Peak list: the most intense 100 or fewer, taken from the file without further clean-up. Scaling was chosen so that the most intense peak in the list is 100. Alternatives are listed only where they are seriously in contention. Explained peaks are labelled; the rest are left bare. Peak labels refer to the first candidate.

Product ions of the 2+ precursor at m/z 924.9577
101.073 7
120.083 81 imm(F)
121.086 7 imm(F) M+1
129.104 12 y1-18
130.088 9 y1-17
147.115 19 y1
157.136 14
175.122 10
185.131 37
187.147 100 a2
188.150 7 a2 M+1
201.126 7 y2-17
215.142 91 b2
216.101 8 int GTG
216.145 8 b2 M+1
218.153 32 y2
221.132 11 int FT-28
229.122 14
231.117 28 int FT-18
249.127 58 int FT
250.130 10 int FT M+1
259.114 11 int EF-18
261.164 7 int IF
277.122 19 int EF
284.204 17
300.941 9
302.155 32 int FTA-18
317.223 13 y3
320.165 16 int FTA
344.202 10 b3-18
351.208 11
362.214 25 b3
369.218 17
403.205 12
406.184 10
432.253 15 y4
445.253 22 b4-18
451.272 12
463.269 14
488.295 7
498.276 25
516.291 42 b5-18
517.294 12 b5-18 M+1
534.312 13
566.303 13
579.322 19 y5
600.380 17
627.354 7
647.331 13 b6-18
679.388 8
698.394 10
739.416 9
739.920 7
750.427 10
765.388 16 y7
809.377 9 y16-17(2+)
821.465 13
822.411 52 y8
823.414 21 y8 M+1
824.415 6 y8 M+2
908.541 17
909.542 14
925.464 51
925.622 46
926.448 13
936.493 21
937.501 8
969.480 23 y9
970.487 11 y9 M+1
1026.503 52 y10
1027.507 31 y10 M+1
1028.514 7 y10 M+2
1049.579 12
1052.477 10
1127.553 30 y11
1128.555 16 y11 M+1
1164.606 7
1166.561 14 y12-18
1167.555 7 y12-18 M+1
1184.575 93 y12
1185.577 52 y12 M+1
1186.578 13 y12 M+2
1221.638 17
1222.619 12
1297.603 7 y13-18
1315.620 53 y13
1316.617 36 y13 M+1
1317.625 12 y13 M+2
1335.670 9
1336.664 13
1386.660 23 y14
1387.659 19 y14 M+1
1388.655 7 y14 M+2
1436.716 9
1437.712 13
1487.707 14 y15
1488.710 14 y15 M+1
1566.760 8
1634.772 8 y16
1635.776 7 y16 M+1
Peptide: TIFTAMGTGFGGEFDVAK
Certainty: 99%
Mass error: +13.2 ppm
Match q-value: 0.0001
Source protein: DNA gyrase subunit B (gyrB, A0A1D2L125)
Position in protein: 481-498
Neutral mass: 1847.901 Da
Stretches of unproven order: T1-I2, G12-E13
Probably mixed in: ALVETNGDIDAAIDYLR (2+, m/z 924.98): 175.122 y1, 185.131 b2, 451.272 y3, 566.303 y4, 679.388 y5, 750.427 y6, 821.465 y7, 936.493 y8, 1049.579 y9, 1164.606 y10, 1335.670 y12, 1436.716 y13

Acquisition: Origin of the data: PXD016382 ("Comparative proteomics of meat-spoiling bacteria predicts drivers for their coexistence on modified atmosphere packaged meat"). Recorded for this sample: material: bacterial cells; medium: meat simulation medium; time: exponential growth phase. Proteins were subjected to digestion with trypsin. MS instrument: Q Exactive HF-X | fragmentation: HCD.